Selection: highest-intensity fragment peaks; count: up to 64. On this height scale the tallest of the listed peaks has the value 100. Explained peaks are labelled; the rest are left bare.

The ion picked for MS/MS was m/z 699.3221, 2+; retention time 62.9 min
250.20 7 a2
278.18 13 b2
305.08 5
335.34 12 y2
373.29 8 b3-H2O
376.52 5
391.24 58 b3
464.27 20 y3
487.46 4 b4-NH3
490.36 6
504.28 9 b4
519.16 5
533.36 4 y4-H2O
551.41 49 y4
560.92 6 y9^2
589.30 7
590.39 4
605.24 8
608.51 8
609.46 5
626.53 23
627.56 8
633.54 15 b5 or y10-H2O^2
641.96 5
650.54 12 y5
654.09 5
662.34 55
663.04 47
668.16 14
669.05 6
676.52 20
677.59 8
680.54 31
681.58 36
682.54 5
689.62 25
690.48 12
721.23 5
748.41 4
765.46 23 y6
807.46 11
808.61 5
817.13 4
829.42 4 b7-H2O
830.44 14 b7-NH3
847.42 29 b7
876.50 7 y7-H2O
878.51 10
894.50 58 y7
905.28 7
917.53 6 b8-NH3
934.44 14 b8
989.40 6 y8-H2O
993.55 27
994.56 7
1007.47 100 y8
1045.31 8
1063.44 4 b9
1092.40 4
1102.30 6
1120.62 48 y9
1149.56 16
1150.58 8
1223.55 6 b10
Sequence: NYIIEDVSEC(+57.02)R, probability 99%
Modified residues: carbamidomethylation on C10 | Calculated monoisotopic mass: 1396.6293 Da | Explained intensity: 53% | Cleavages seen: 9 of 10 | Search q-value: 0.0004 | Source protein: RNA polymerase II-associated protein RBA50 (RBA50, Q04418) | Location: 281-291 | Protein's organism: Saccharomyces cerevisiae

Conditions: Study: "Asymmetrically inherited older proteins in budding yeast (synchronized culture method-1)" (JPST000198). Taxon: Saccharomyces cerevisiae. The study looks for older proteins that are asymmetrically kept by budding yeast mother cells during division. Cells were synchronized in G1 with alpha-factor mating pheromone, then grown through one cycle while newly made proteins were labelled with a stable isotope amino acid. Mother and daughter cells were then separated and analysed in three datasets, each split into fractions. Sample details: material: mother cells; treatment: alpha-factor synchronization; time: one cell cycle after G1 release; fraction: fraction 2. Digestion was done with trypsin. Instrument: LTQ Orbitrap. Fragment m/z values are accurate only to about 0.5.